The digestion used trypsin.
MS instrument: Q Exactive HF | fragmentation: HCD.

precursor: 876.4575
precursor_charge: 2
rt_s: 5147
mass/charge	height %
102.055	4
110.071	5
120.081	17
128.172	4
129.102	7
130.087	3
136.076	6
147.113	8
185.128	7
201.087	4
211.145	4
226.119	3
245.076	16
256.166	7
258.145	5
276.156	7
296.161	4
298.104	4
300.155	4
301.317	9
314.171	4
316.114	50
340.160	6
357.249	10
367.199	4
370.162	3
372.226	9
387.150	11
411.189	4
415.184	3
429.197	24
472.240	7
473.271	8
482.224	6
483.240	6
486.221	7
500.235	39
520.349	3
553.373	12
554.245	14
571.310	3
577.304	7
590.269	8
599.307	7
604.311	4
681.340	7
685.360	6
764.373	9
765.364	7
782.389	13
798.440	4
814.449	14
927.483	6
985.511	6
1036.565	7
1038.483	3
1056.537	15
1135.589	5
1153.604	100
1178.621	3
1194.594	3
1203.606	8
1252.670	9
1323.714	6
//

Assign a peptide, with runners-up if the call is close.
- DEALAVPAGNPLMTPQK - near certain

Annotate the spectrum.
102.055  immonium E
129.102  y1-H2O
130.087  y1-NH3
147.113  y1
185.128  AL internal
201.087  EA internal
211.145  PL internal
226.119  PQ internal
245.076  b2
256.166  ALA internal
258.145  y2-NH3
296.161  EAL-H2O internal
298.104  b3-H2O
314.171  EAL internal
316.114  b3
340.160  PAGN internal
372.226  y3
411.189  b4-H2O
429.197  b4
472.240  a5
473.271  y4
482.224  b5-H2O
500.235  b5
571.310  a6
577.304  y11++
599.307  b6
604.311  y5
814.449  y7
985.511  y9
1135.589  y11-H2O
1153.604  y11
1252.670  y12
1323.714  y13